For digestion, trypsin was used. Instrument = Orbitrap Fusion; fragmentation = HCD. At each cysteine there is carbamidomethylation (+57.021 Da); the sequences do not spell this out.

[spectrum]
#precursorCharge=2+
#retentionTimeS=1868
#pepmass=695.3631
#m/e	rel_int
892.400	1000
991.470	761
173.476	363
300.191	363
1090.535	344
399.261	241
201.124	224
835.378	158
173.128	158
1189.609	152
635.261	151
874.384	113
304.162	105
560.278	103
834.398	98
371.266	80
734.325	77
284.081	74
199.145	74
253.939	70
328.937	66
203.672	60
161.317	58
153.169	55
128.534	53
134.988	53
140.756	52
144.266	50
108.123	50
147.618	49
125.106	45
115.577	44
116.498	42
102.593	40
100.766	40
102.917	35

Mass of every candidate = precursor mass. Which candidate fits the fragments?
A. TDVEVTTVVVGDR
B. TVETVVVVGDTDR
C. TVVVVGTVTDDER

C: TVVVVGTVTDDER. In terms of matched b and y ions, the counts are 0 for A, 2 for B and 11 for C.

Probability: 0.99
Annotation: 304.162 (y2), 635.261 (y5), 734.325 (y6), 835.378 (y7), 892.400 (y8), 991.470 (y9), 1090.535 (y10), 1189.609 (y11), 201.124 (b2), 300.191 (b3), 399.261 (b4), 874.384 (y8-H2O), 173.128 (a2), 371.266 (a4), 199.145 (internal VV)